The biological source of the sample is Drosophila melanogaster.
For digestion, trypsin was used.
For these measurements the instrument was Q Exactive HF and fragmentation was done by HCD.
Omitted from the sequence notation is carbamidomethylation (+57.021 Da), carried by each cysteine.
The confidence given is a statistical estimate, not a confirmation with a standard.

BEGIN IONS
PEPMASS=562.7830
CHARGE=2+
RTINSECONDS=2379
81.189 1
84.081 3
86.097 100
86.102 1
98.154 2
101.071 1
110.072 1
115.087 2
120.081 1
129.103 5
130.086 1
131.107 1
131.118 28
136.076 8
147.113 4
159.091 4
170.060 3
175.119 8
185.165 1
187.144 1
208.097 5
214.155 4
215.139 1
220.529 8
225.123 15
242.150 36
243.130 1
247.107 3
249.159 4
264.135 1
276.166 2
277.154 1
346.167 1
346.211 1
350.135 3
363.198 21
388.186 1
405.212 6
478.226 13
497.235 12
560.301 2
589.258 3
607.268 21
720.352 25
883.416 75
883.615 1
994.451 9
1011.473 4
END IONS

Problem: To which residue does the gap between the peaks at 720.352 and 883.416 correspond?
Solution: The observed gap, 163.064, agrees with the residue mass of tyrosine (Y), 163.063.

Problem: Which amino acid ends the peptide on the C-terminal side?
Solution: R = arginine.

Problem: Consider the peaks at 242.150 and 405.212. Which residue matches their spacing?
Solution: Observed 163.062, residue mass 163.063, matched to tyrosine (Y).

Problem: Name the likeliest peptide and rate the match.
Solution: IQYLEDSTR
Posterior probability: 99%

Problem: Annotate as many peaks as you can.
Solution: 86.097 (imm(L/I)) | 101.071 (imm(Q)) | 136.076 (imm(Y)) | 175.119 (y1) | 214.155 (a2) | 225.123 (b2-NH3) | 242.150 (b2) | 249.159 (internal YL-CO) | 276.166 (y2) | 277.154 (internal YL) | 363.198 (y3) | 388.186 (b3-NH3) | 405.212 (b3) | 478.226 (y4) | 497.235 (y8-H2O^2) | 589.258 (y5-H2O) | 607.268 (y5) | 720.352 (y6) | 883.416 (y7) | 994.451 (y8-NH3) | 1011.473 (y8)

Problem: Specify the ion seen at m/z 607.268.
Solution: m/z 607.268 is y5: the last 5 residues (EDSTR), charge 1+.

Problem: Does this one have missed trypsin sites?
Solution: No missed sites.

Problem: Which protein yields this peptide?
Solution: Titin (sls, Q9I7U4), residues 1401 to 1409.

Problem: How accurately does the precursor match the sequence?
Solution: m/z (calc) = 562.7828; error = +0.4 ppm.